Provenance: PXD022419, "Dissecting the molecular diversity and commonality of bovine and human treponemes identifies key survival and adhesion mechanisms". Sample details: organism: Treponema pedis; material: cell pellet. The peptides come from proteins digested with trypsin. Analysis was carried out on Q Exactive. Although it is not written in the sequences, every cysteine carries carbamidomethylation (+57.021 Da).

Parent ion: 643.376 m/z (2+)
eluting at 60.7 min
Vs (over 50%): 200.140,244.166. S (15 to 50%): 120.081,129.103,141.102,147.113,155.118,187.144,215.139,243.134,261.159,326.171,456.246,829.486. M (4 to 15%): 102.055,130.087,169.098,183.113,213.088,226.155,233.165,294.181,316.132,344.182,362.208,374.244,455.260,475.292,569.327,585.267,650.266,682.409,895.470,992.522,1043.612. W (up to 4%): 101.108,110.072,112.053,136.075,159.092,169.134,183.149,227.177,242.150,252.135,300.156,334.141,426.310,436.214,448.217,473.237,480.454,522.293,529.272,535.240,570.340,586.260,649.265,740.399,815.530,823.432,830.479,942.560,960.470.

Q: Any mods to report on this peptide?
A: The answer is no.

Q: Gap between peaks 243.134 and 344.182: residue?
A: With a residue mass of 101.048, threonine (T) matches the gap of 101.048.

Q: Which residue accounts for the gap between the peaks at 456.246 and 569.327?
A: Difference 113.081, in line with leucine or isoleucine (L/I) (residue mass 113.084).

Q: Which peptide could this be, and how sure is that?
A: IETIFLLPDPK (secure, 99%)

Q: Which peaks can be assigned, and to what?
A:
| m/z | ion |
|---|---|
| 101.11 | immonium K |
| 102.06 | immonium E |
| 120.08 | immonium F |
| 129.10 | y1-H2O |
| 130.09 | y1-NH3 |
| 147.11 | y1 |
| 213.09 | internal PD |
| 215.14 | a2 |
| 226.16 | y2-H2O |
| 227.18 | internal LL |
| 233.17 | internal IF-CO |
| 243.13 | b2 |
| 244.17 | y2 |
| 261.16 | internal IF |
| 326.17 | b3-H2O |
| 344.18 | b3 |
| 362.21 | internal TIF |
| 374.24 | internal IFL |
| 456.25 | y4 |
| 475.29 | internal TIFL |
| 569.33 | y5 |
| 682.41 | y6 |
| 829.49 | y7 |
| 942.56 | y8 |
| 1043.61 | y9 |

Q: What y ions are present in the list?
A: y1, y2, y4, y5, y6, y7, y8 and y9.

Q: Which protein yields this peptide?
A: Phosphopantetheine adenylyltransferase (coaD, S6A510, Treponema pedis), residues 112 to 122.